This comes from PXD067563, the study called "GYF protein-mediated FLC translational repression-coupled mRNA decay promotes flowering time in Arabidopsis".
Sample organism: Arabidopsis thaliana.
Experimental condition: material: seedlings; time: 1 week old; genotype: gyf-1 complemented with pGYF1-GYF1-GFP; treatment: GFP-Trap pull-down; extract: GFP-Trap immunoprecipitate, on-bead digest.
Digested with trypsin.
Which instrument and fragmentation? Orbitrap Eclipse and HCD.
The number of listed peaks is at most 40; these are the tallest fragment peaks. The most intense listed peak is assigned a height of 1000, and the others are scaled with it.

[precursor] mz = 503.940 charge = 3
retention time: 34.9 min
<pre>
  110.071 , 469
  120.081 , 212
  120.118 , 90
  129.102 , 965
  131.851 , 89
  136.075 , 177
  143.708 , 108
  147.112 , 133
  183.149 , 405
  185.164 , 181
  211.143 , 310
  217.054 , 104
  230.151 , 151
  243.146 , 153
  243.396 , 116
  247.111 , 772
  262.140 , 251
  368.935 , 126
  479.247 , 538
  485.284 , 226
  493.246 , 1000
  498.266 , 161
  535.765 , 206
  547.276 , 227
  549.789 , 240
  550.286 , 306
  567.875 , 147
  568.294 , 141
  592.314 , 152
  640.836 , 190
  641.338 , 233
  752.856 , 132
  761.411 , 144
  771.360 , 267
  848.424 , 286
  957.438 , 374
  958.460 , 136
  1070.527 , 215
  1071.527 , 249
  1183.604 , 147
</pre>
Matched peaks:
147.11  y1 +K
262.14  y2 +D
547.28  y5 +GID
771.36  y7 +SH
957.44  y8 +W
1070.53  y9 +L
535.77  y9++
1183.60  y10 +I
592.31  y10++
640.84  y11++ +P
230.15  b2 +KT
129.10  y1-H2O
498.27  parent-NH3+++
110.07  imm. H
641.34  y11++ isotope
1071.53  y9 isotope
Top hit: KTPILWSHGIDDK
Match confidence: near certain, 99%
Theoretical neutral mass: 1508.7987 Da
Backbone bonds with an ion: 8 of 12
Observed mass: 1508.798 Da
Order not fixed by the main ion series: K1-T2, S7-H8, G9-D11